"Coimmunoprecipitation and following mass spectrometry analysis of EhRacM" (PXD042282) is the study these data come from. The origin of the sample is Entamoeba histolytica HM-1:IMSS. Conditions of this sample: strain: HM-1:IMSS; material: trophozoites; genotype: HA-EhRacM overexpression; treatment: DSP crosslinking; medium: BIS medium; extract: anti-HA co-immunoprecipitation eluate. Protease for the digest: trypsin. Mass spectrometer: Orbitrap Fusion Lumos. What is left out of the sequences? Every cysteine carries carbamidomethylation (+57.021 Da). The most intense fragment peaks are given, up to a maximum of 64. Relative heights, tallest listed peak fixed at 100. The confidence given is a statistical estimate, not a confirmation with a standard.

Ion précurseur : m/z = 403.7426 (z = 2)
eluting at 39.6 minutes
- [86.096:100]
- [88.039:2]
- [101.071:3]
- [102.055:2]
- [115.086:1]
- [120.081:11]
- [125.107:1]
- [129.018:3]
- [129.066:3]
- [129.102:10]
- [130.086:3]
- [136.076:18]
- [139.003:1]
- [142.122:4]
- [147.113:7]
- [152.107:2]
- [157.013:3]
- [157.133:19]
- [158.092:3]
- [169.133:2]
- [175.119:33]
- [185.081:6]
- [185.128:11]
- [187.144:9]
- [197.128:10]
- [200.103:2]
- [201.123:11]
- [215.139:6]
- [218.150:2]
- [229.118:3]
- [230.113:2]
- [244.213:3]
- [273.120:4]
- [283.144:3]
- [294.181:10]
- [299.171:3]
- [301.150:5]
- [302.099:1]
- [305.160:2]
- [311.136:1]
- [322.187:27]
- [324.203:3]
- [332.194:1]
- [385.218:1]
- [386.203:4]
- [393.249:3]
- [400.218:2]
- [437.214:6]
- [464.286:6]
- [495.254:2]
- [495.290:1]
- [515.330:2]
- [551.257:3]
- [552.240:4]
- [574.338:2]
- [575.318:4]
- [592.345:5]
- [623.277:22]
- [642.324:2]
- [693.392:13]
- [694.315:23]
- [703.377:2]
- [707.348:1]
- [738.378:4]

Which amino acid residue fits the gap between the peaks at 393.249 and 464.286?
It works out to 71.037, which fits alanine (A) (residue mass 71.037).

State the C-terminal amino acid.
Residue: lysine (K).

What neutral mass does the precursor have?
(m/z − 1.00728) × 2 = 805.471 Da.

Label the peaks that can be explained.
- imm(L/I), 86.10
- imm(Q), 101.07
- imm(F), 120.08
- y1-H2O, 129.10
- y1-NH3, 130.09
- y1, 147.11
- a2, 187.14
- b2-H2O, 197.13
- int QA, 200.10
- b2, 215.14
- int TQ, 230.11
- y2, 294.18
- int QAV, 299.17
- int TQA, 301.15
- y3, 393.25
- int TQAV, 400.22
- y4, 464.29
- b5-H2O, 495.29
- y5-NH3, 575.32
- y5, 592.35
- y6, 693.39

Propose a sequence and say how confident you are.
LTQAVFK, firm, 99%

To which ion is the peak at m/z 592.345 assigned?
m/z: 592.345 | Ion: y5 | Description: the last 5 residues (QAVFK), charge 1+